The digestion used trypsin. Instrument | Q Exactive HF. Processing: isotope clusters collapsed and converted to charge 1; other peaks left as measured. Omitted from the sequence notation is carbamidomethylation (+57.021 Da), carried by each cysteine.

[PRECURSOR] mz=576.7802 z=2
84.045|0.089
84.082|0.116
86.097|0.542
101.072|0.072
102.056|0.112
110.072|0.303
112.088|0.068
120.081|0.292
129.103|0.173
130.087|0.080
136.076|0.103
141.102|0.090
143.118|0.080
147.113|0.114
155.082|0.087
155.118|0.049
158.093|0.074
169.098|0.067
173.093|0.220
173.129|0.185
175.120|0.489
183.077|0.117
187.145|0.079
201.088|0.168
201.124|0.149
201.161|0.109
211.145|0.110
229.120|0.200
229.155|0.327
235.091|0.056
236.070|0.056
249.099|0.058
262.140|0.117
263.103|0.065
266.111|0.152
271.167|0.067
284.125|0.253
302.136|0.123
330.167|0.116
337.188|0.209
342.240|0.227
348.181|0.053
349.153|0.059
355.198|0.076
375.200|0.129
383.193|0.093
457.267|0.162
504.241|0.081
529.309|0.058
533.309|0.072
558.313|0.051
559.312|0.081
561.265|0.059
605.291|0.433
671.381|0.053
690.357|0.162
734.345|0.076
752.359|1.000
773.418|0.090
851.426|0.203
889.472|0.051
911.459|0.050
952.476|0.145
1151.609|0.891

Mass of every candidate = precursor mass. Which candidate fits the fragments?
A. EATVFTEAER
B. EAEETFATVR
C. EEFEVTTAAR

Candidate A: EATVFTEAER.

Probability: 0.99
Annotated peaks:
m/z 175.120: y1
m/z 375.200: y3
m/z 504.241: y4
m/z 605.291: y5
m/z 752.359: y6
m/z 851.426: y7
m/z 952.476: y8
m/z 201.088: b2
m/z 302.136: b3
m/z 158.093: y1-NH3
m/z 734.345: y6-H2O
m/z 183.077: b2-H2O
m/z 284.125: b3-H2O
m/z 383.193: b4-H2O
m/z 102.056: a1
m/z 173.093: a2
m/z 84.045: immonium E-H2O
m/z 112.088: immonium R-NH3
m/z 120.081: immonium F